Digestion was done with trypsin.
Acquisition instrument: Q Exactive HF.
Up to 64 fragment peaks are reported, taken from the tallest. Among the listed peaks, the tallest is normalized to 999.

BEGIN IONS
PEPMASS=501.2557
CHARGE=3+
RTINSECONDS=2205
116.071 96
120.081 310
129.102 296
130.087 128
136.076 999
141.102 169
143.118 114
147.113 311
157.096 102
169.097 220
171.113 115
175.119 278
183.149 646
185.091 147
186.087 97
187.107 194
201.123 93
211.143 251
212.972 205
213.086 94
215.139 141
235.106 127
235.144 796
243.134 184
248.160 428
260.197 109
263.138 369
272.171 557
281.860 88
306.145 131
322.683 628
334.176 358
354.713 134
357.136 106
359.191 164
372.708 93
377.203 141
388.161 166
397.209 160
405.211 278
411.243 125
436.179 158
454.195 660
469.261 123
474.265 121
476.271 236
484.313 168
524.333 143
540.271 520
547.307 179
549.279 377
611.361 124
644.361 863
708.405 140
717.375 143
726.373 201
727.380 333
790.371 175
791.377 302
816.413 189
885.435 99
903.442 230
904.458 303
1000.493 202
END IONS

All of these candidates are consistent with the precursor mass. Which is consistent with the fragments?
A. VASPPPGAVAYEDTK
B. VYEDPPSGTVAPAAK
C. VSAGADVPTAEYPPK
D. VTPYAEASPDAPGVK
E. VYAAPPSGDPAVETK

Option E, VYAAPPSGDPAVETK.

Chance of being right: 99%
Marked peaks:
mz,ion
136.08,imm. Y
644.36,y6
235.14,a2
454.20,PPSGD internal
322.68,y6++
540.27,y11-H2O++
248.16,y2
549.28,y11++
263.14,b2
334.18,b3
147.11,y1
129.10,y1-H2O
405.21,b4
476.27,y4
903.44,y9
169.10,AP internal
1000.49,y10
816.41,y8
547.31,y5
141.10,AP-CO internal
359.19,y3-H2O
397.21,PAVE internal
185.09,PS internal
377.20,y3
306.15,YAA internal
130.09,y1-NH3
235.11,YA internal
171.11,AV internal
143.12,AV-CO internal
157.10,PS-CO internal
885.44,y9-H2O
116.07,y2-NH3++
213.09,DP internal